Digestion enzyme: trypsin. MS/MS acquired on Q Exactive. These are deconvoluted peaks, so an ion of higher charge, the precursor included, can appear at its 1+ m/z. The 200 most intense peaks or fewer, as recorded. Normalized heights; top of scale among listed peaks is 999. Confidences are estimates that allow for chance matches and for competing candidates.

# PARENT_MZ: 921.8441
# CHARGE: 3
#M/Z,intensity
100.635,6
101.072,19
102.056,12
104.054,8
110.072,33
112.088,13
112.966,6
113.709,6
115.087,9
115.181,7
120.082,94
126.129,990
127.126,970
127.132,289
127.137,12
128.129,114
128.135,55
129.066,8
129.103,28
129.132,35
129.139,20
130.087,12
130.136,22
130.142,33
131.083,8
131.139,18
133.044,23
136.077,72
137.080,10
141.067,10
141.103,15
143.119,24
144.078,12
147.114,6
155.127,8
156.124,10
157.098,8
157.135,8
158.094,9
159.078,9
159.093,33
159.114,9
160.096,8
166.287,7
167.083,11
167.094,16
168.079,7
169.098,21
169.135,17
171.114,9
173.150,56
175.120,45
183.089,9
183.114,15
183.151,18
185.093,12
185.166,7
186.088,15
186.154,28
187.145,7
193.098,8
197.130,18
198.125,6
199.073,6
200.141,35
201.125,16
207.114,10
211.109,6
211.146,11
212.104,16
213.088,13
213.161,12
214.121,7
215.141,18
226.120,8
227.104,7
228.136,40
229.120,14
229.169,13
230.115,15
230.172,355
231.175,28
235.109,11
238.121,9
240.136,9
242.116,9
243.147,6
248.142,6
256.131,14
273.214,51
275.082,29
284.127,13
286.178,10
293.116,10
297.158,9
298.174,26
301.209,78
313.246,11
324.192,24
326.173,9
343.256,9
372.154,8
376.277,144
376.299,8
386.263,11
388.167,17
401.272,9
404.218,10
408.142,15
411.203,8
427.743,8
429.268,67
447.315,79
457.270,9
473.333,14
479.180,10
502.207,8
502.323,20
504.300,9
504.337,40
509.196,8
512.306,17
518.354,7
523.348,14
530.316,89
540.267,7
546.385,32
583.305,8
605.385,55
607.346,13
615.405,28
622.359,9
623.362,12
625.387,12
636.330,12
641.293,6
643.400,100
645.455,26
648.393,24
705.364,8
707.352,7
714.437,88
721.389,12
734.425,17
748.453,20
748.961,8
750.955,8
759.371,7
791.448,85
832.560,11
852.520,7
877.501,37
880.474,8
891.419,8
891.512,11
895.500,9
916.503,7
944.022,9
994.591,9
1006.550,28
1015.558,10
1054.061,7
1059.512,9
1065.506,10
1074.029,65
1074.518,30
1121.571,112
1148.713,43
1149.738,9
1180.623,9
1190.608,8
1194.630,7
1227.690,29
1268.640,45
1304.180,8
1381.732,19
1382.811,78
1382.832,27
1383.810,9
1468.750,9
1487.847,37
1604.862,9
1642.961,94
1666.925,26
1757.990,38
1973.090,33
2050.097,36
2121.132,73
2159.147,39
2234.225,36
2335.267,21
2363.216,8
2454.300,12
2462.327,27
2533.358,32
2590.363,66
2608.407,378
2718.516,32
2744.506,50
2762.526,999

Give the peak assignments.
101.072 = Imm-Q, 102.056 = Imm-E, 120.082 = Imm-F, 126.129 = reporter, 127.126 = reporter, 127.132 = reporter, 127.137 = reporter, 128.129 = reporter, 128.135 = reporter, 129.132 = reporter, 129.139 = reporter, 130.136 = reporter, 130.142 = reporter, 131.139 = reporter, 136.077 = Imm-Y, 137.080 = Imm-Y isotope, 212.104 = int. TGA-H2O, 230.115 = int. TGA, 230.172 = intact tag, 231.175 = intact tag isotope, 273.214 = a1+, 286.178 = int. TIA, 301.209 = b1+, 376.277 = y1+, 401.272 = a2+, 408.142 = int. YED, 429.268 = b2+, 447.315 = y2+, 479.180 = int. AYED, 502.323 = a3+, 504.337 = y3+, 512.306 = b3-H2O+, 530.316 = b3+, 605.385 = y4+, 615.405 = a4+, 625.387 = b4-H2O+, 643.400 = b4+, 648.393 = y8++, 714.437 = b5+, 734.425 = y5+, 748.453 = y10++, 748.961 = y10++ isotope, 791.448 = y6+, 877.501 = b6+, 944.022 = y13++, 1006.550 = b7+, 1015.558 = b14++, 1121.571 = b8+, 1148.713 = y7+, 1194.630 = b18++, 1268.640 = b9+, 1381.732 = b10+, 1382.811 = y9+, 1383.810 = y9+ isotope, 1468.750 = b11+, 1642.961 = y11+, 1757.990 = y12+, 1973.090 = b13+, 2050.097 = y14+, 2121.132 = y15+, 2159.147 = b15+, 2234.225 = y16+, 2335.267 = y17+

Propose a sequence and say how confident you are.
(+229.16)-AQTIAYEDFISFK(+229.16)GETGAK(+229.16) 99%